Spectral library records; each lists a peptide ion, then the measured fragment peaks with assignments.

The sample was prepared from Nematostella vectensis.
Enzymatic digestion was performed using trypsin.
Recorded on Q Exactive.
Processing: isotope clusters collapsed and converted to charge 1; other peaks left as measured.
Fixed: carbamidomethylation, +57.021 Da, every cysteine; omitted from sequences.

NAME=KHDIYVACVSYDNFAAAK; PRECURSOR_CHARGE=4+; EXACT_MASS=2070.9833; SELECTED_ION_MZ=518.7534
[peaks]
143.118 <22%>
147.113 <43%> y1
175.119 <42%>
199.180 <52%>
201.123 <59%> y2-NH3
218.150 <34%> y2
223.107 <35%>
229.117 <23%>
232.075 <24%>
244.165 <26%>
272.124 <23%>
275.080 <18%>
286.141 <20%>
289.186 <41%> y3
299.062 <77%>
315.173 <17%>
320.124 <17%>
337.666 <26%>
338.183 <42%>
360.224 <74%> y4
414.224 <17%> b7(2+)
415.035 <23%>
460.721 <38%>
477.266 <24%>
487.214 <22%>
507.290 <52%> y5
524.261 <63%>
621.333 <31%> y6
634.286 <17%>
635.291 <18%>
652.323 <34%>
657.334 <24%> b5
658.401 <23%>
662.350 <20%>
662.846 <20%>
674.324 <32%>
719.338 <17%> y7-NH3
736.364 <58%> y7
750.390 <37%>
756.413 <24%> b6
757.458 <32%>
766.362 <31%>
791.416 <22%>
806.354 <22%>
823.378 <29%>
827.442 <42%> b7
844.467 <19%>
856.515 <17%>
896.463 <35%>
899.422 <43%> y8
903.413 <39%>
920.445 <40%>
938.491 <23%>
959.478 <35%> a8
986.454 <17%> y9
987.466 <100%> b8
993.585 <24%>
1037.557 <48%>
1051.576 <21%>
1155.556 <18%> b10-H2O
1167.601 <24%>
1173.572 <17%> b10
1325.657 <57%>
1434.714 <17%>
Match probability: 99%